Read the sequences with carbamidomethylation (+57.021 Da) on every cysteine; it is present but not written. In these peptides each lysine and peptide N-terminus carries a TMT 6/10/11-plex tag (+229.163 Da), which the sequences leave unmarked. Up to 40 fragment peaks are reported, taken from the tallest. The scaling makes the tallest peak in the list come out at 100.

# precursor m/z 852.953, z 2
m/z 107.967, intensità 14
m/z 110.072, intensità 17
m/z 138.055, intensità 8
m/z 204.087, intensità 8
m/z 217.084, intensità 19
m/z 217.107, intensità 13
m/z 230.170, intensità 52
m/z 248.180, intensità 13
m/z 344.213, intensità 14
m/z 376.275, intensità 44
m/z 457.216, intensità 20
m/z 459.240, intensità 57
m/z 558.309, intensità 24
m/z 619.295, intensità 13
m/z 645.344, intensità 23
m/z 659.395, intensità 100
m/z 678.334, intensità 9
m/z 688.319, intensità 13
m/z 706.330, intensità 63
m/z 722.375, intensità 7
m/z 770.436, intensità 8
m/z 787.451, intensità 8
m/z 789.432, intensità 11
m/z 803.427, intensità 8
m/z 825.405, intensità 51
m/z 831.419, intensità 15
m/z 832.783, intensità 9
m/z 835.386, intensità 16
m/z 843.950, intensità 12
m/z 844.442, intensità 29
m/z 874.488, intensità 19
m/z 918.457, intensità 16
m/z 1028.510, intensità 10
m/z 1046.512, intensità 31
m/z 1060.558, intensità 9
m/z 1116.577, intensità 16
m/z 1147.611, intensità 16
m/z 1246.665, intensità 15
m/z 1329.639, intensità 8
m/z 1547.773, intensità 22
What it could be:
- NDVSWSQPGEK	99%
Molecular formula: C69[13C]8H119N17[15N]2O24
Matched intensity: 60%
Protein's organism: Rattus norvegicus
Order not shown by the fragments: P8-E10
Matched peaks: 376.275: y(1), 659.395: y(4), 787.451: y(5), 874.488: y(6), 1060.558: y(7), 1147.611: y(8), 1246.665: y(9), 344.213: b(1), 459.240: b(2), 558.309: b(3), 645.344: b(4), 831.419: b(5), 918.457: b(6), 1046.512: b(7), 1329.639: b(10), 770.436: y(5)-17, 1028.510: b(7)-18, 803.427: a(5), 843.950: parent-18(2+), 844.442: parent-17(2+), 230.170: intact tag

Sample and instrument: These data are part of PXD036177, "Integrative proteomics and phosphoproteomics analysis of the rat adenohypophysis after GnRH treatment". Source species: Rattus norvegicus. Experimental condition: material: adenohypophysis; multiplexed conditions: negative control and GnRH (gonadorelin) treated. Protein cleavage by trypsin. Instrument: Q Exactive HF (fragmentation by HCD).